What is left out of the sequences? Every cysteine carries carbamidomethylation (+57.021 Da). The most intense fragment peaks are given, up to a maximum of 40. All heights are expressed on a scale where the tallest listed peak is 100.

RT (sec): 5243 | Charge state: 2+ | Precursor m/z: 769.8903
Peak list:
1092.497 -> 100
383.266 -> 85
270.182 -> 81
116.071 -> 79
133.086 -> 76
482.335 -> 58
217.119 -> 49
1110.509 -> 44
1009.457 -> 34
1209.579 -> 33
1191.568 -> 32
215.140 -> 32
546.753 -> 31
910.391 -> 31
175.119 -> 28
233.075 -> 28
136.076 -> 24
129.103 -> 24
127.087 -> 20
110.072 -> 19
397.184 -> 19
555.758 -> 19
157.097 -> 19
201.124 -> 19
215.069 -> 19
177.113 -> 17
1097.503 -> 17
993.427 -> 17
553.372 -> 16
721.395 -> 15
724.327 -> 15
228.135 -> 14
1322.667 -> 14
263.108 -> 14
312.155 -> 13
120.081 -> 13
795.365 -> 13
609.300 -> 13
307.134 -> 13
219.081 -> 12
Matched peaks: 116.07 is y_1, 217.12 is y_2, 609.30 is b_6, 724.33 is b_7, 795.37 is b_8, 910.39 is b_9, 1009.46 is b_10, 1110.51 is b_11, 555.76 is b_11 2+, 1209.58 is b_12, 1322.67 is b_13, 1092.50 is b_11-H2O, 546.75 is b_11-H2O 2+, 1191.57 is b_12-H2O, 201.12 is VT internal, 215.14 is LT internal, 110.07 is immonium H
Candidate: GSDIVHDADVTVLTP - 99%
PTMs: none
Theoretical neutral mass: 1537.7624 Da
Backbone bonds with an ion: 9 of 14
Taxon: Candidatus Nitrospira
Neutral mass: 1537.766 Da
Specificity: one end was not made by the enzyme

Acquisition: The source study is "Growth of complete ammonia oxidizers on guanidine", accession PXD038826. The sample analysed here came from Candidatus Nitrospira inopinata. Peptides were generated by digestion with trypsin. Spectra were recorded on Q Exactive HF using HCD fragmentation.